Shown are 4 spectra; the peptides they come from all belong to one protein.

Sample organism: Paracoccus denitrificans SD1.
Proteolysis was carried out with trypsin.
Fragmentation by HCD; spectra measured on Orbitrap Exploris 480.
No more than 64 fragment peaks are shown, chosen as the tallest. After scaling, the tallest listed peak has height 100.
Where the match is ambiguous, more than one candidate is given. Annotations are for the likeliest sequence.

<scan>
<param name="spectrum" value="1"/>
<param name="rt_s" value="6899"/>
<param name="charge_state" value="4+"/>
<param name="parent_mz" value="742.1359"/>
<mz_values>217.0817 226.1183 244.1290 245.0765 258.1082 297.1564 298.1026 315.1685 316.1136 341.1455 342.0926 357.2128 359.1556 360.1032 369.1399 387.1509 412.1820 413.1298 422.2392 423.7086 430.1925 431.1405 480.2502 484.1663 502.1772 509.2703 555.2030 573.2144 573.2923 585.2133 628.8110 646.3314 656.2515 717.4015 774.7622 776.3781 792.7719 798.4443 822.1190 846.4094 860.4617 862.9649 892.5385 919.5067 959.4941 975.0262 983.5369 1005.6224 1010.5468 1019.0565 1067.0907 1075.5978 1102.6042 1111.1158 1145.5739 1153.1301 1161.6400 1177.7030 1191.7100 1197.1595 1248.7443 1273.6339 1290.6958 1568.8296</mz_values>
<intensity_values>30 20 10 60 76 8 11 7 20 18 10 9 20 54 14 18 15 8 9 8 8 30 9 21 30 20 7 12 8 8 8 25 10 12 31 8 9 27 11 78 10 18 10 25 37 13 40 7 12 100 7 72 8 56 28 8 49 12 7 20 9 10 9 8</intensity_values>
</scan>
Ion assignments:
422.2392 y3
509.2703 y4
646.3314 y5
846.4094 y7
423.7086 y7^2
959.4941 y8
480.2502 y8^2
1145.5739 y9
573.2923 y9^2
1273.6339 y10
1568.8296 y13
862.9649 y14^2
919.5067 y15^2
983.5369 y16^2
1019.0565 y17^2
1075.5978 y18^2
717.4015 y18^3
1111.1158 y19^2
1161.6400 y20^2
774.7622 y20^3
1197.1595 y21^2
798.4443 y21^3
822.1190 y22^3
860.4617 y23^3
258.1082 b3
387.1509 b4
502.1772 b5
573.2144 b6
628.8110 y10-NH3^2
975.0262 y16-NH3^2
1010.5468 y17-NH3^2
1067.0907 y18-NH3^2
1102.6042 y19-NH3^2
1153.1301 y20-NH3^2
369.1399 b4-H2O
484.1663 b5-H2O
555.2030 b6-H2O
359.1556 a4
217.0817 int(DE-CO)
226.1183 int(AAT-H2O)
244.1290 int(AAT)
245.0765 int(DE)
298.1026 int(ADE-H2O)
315.1685 int(AATA)
316.1136 int(ADE)
342.0926 int(DED-H2O)
357.2128 int(ATAL)
360.1032 int(DED)
431.1405 int(ADED)
Rank 1: AADEDAATALAQLRPVVQWIAEHSFQK (firm)

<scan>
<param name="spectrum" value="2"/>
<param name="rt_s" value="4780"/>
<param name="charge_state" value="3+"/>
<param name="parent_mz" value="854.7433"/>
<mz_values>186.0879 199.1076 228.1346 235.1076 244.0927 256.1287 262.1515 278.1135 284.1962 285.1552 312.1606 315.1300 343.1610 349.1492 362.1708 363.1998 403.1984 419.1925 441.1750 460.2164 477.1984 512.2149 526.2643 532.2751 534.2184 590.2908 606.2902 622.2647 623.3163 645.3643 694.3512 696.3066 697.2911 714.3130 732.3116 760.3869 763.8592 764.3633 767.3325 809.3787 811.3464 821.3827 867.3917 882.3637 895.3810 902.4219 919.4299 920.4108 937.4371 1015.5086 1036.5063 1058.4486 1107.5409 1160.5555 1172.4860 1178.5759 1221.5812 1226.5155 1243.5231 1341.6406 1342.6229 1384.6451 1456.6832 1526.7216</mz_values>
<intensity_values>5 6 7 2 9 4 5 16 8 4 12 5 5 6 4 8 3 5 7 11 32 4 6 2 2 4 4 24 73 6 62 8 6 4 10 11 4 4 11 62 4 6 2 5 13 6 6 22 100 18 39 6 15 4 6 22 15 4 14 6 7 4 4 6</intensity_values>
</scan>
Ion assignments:
262.1515 y2
363.1998 y3
526.2643 y4
623.3163 y5
312.1606 y5^2
694.3512 y6
809.3787 y7
937.4371 y8
1036.5063 y9
1107.5409 y10
1221.5812 y11
1384.6451 y12
284.1962 b3
645.3643 b6
760.3869 b7
1015.5086 b10
1178.5759 b11
1341.6406 b12
1526.7216 b14
606.2902 y5-NH3
919.4299 y8-H2O
920.4108 y8-NH3
460.2164 y8-H2O^2
1160.5555 b11-H2O
186.0879 int(NA)
199.1076 int(PT)
228.1346 int(VQ)
235.1076 int(AY)
244.0927 int(QD)
256.1287 int(PSA)
278.1135 int(YN)
285.1552 int(NAV)
315.1300 int(QDA)
343.1610 int(VQD)
349.1492 int(YNA)
362.1708 int(PTY)
419.1925 int(PSAY)
441.1750 int(YYN)
477.1984 int(PTYD)
512.2149 int(AYYN)
Rank 1: LGIPTYDPSAYYNAVQDAPYTSR (firm)

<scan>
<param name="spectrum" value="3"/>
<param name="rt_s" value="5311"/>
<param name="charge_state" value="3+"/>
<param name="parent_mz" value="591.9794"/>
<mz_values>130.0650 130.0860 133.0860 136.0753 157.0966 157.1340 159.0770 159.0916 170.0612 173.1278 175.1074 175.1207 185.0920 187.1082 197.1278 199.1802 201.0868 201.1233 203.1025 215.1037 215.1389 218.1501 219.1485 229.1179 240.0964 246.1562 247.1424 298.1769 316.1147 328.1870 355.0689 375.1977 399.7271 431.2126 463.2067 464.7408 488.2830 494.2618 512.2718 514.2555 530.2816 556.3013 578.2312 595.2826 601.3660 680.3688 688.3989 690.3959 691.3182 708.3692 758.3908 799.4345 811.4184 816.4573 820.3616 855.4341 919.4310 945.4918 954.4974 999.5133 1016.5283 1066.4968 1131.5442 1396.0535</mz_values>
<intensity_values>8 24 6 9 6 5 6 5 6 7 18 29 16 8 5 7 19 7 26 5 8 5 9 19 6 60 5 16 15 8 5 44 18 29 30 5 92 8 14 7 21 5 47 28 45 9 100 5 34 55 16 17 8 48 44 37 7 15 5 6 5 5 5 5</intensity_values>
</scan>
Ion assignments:
175.1207 y1
246.1562 y2
375.1977 y3
488.2830 y4
601.3660 y5
688.3989 y6
816.4573 y7
945.4918 y8
1016.5283 y9
203.1025 b2
431.2126 b4
530.2816 b5
758.3908 b7
799.4345 y7-NH3
399.7271 y7-H2O^2
464.7408 y8-NH3^2
999.5133 y9-NH3
185.0920 b2-H2O
298.1769 b3-H2O
512.2718 b5-H2O
811.4184 b8-H2O
175.1074 a2
173.1278 int(SL-CO)
187.1082 int(DV-CO)
197.1278 int(TL-H2O)
201.0868 int(AE)
201.1233 int(SL)
215.1037 int(DV)
215.1389 int(TL)
229.1179 int(LD)
316.1147 int(DAE)
328.1870 int(LDV)
Rank 1: TTLDVLDAEQSLLEAR (firm)

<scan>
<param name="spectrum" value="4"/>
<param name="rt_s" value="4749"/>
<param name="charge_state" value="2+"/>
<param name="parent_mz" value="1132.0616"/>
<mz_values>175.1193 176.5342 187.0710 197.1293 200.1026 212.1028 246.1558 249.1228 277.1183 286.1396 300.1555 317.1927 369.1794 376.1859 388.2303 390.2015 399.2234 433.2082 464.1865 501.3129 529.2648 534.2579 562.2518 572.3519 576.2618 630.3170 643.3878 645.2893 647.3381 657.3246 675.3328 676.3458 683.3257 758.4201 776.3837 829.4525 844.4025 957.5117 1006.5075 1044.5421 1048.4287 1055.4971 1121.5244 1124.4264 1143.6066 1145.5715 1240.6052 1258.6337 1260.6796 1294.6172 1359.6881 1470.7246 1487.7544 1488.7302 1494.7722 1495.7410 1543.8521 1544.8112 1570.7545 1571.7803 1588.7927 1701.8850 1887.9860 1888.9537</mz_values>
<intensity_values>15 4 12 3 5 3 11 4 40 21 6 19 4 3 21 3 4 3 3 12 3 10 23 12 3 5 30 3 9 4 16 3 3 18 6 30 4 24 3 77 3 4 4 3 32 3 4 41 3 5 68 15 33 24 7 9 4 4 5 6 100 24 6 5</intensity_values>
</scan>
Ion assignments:
175.1193 y1
246.1558 y2
317.1927 y3
388.2303 y4
501.3129 y5
572.3519 y6
643.3878 y7
758.4201 y8
829.4525 y9
957.5117 y10
1044.5421 y11
1143.6066 y12
1258.6337 y13
1359.6881 y14
1487.7544 y15
1588.7927 y16
1701.8850 y17
277.1183 b2
376.1859 b3
433.2082 b4
562.2518 b5
675.3328 b6
776.3837 b7
1470.7246 y15-NH3
1571.7803 y16-NH3
657.3246 b6-H2O
249.1228 a2
534.2579 a5
647.3381 a6
187.0710 int(GE)
200.1026 int(QA)
286.1396 int(EVG)
300.1555 int(GEI)
399.2234 int(VGEI)
Rank 1: FEVGEITQTDVSQADAALAAAR (firm)

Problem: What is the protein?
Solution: Type I secretion outer membrane protein, TolC family (Pden_2727, A1B5L7).

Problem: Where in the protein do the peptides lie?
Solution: AADEDAATALAQLRPVVQWIAEHSFQK (54-80), FEVGEITQTDVSQADAALAAAR (170-191), TTLDVLDAEQSLLEAR (381-396), LGIPTYDPSAYYNAVQDAPYTSR (427-449).

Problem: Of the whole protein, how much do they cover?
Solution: Together they cover 88 out of 464 residues (19%).